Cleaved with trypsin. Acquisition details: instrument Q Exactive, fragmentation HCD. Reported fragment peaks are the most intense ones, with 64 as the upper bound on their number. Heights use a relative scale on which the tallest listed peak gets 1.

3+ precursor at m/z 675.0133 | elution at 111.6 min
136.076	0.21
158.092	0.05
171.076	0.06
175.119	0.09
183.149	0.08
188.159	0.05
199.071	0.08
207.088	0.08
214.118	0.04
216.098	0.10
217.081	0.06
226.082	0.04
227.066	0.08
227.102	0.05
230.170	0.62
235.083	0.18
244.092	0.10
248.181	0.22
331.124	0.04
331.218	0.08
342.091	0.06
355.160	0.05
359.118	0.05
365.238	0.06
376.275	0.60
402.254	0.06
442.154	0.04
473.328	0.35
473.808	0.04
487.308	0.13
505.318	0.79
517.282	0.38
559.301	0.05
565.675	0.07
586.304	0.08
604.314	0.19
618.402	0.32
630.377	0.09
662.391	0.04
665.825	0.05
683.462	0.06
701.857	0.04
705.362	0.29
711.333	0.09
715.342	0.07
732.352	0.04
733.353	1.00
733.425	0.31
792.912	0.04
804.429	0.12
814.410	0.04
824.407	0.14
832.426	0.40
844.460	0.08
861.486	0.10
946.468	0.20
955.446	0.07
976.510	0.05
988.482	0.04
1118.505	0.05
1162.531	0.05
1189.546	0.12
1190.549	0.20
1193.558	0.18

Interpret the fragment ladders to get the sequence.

Precursor m/z 675.0133, charge 3+, neutral mass 2022.018 Da.

Start at 19.018 (water plus a proton) and follow the y series from the C-terminus:
y1 376.275: +357.257 = K(+229.16)
y2 505.318: +129.043 = E
y3 618.402: +113.084 = L/I
y4 733.425: +115.023 = D
y5 861.486: +128.061 = Q
y6 976.510: +115.024 = D
From the last y ion to the whole peptide (MH+): 1046.52 = unidentified residues

b-ion series, N-terminus onward, starting at 1.007 (a proton):
b1 331.218: +330.211 = T with the terminal +229.16
b2 402.254: +71.036 = A
b3 517.282: +115.028 = D
b4 604.314: +87.032 = S
b5 733.353: +129.039 = E
b6 832.426: +99.073 = V
b7 946.468: +114.042 = N

Across the two ladders, b 946.468 to the complement of y 976.510: 101.05 = T

Peptide matched to the spectrum: [+229.1629]-TADSEVNTDQDIEK[+229.1629], computed mass 2022.016 Da. Note that the steps do not separate L from I.

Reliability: near certain, 99%
Peak identities: y1 +K[+229.1629] (376.275); y2 +E (505.318); y3 +I (618.402); y4 +D (733.425); y5 +Q (861.486); y6 +D (976.510); b1 +[+229.1629]-T (331.218); b2 +A (402.254); b3 +D (517.282); b4 +S (604.314); b5 +E (733.353); b6 +V (832.426); b7 +N (946.468); y2-H2O (487.308); y5-NH3 (844.460); b4-H2O (586.304); b5-H2O (715.342); b6-H2O (814.410); a5 (705.362); a6 (804.429); internal SE-H2O (199.071); internal VN (214.118); internal NT (216.098); internal SE (217.081); internal DQ (244.092); internal NTD (331.124); internal DQD (359.118); whole tag (230.170)